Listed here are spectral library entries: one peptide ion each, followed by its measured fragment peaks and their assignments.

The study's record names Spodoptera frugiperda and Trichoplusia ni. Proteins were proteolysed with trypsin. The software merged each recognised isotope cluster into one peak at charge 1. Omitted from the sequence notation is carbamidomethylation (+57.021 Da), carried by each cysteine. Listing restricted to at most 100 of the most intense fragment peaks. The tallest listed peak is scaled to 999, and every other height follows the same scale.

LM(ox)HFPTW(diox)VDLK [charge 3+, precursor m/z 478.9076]
120.081 (999) (immonium F)
129.102 (723) (y1-H2O)
147.113 (637) (y1)
169.097 (590)
110.072 (550) (immonium H)
260.197 (506) (y2)
141.102 (496)
130.086 (383) (y1-NH3)
136.076 (371)
517.250 (300)
174.055 (280)
858.467 (235)
365.220 (197)
787.429 (194)
398.183 (185) (b3)
688.376 (165)
285.136 (156)
143.118 (151)
545.256 (149) (b4)
955.537 (148)
257.141 (142)
175.119 (134)
516.243 (132) (int. PTW(diox)V)
890.463 (126) (y7)
334.188 (126) (b3-CH4SO)
375.225 (121) (y3)
680.309 (121)
221.104 (114)
244.166 (112)
218.150 (111)
185.165 (108)
531.328 (106)
146.060 (105)
171.114 (105)
285.103 (101)
191.118 (95)
460.168 (90)
230.129 (88)
474.294 (86) (y4)
469.218 (84)
202.050 (84)
234.124 (84)
630.393 (83)
515.237 (81)
180.102 (80)
631.277 (78) (int. PTW(diox)VD)
304.131 (78)
268.168 (77)
242.187 (76) (y2-H2O)
692.362 (76) (y5)
201.124 (74)
228.135 (73)
215.103 (73)
433.172 (73) (int. W(diox)VD)
197.129 (71) (b2-CH4SO)
687.352 (70)
207.113 (70)
290.149 (69)
589.335 (68)
368.172 (67)
481.260 (66)
786.423 (66)
675.338 (65) (y5-NH3)
187.108 (64)
328.189 (64) (int. VDL)
793.409 (62) (y6)
432.170 (60) (int. M(ox)HF)
115.087 (60)
469.271 (60)
133.043 (59)
231.114 (59)
417.240 (59)
738.350 (57)
183.149 (53)
743.482 (53)
513.295 (51)
159.113 (50)
213.160 (50)
316.177 (49)
226.119 (48)
223.156 (48)
204.135 (46)
417.181 (46)
320.126 (45)
174.067 (43)
461.243 (42)
200.140 (42)
187.144 (41)
696.393 (41)
157.133 (41)
931.563 (41)
323.143 (41)
853.459 (40)
169.134 (40)
857.463 (40)
419.191 (40) (int. TW(diox)V)
401.217 (39)
173.129 (39)
248.139 (38)
679.297 (37)
Estimated probability: 0.85

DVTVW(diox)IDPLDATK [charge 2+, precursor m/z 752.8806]
644.362 (999) (y6)
187.108 (734) (a2)
284.103 (630)
298.140 (541) (b3-H2O)
173.129 (505)
301.129 (417)
215.103 (374) (b2)
174.067 (350)
120.081 (342)
759.389 (273) (y7)
201.124 (259)
316.150 (250) (b3)
136.076 (247)
397.208 (229) (b4-H2O)
326.172 (226) (int. IDP)
1058.519 (215)
147.113 (204) (y1)
319.198 (190) (y3)
129.102 (183) (y1-H2O)
1073.515 (182) (y9-NH3)
321.135 (179)
419.194 (178) (int. TVW(diox))
448.197 (162)
434.225 (161) (y4)
613.284 (161)
175.119 (158)
911.446 (151)
872.473 (144) (y8)
234.145 (143)
1090.546 (143) (y9)
130.087 (121) (y1-NH3)
183.149 (109)
1205.590 (101)
450.222 (100)
174.054 (100)
566.814 (97)
349.130 (91)
273.134 (86)
248.161 (86) (y2)
441.199 (82) (int. DPLD)
1554.839 (80)
318.144 (76)
447.187 (74) (int. W(diox)ID)
183.114 (72)
1189.617 (71) (y10)
626.354 (67) (y6-H2O)
211.144 (67)
819.453 (66)
1132.623 (63)
304.165 (63)
110.072 (63)
369.214 (62)
209.092 (61)
157.133 (60)
233.129 (58)
213.087 (57)
349.172 (57)
741.356 (55)
512.234 (54)
191.082 (54)
567.323 (52)
231.114 (52)
218.150 (51)
498.256 (51) (int. PLDAT)
299.169 (51)
480.243 (48)
1049.586 (48)
202.048 (46)
183.056 (46)
185.129 (45)
229.119 (45)
199.181 (43)
595.268 (42)
181.097 (40)
642.370 (40)
245.165 (39)
423.224 (38)
146.060 (38)
169.097 (38)
496.197 (38)
242.150 (37)
215.139 (37)
724.317 (37)
127.087 (37)
187.072 (36)
171.113 (35)
249.124 (34)
1290.665 (34) (y11)
185.092 (33)
227.176 (33)
243.135 (33)
216.135 (32)
446.240 (32)
221.128 (30)
233.165 (30)
186.125 (29)
571.327 (28)
451.176 (28)
142.086 (27)
155.118 (27)
Estimated probability: 0.90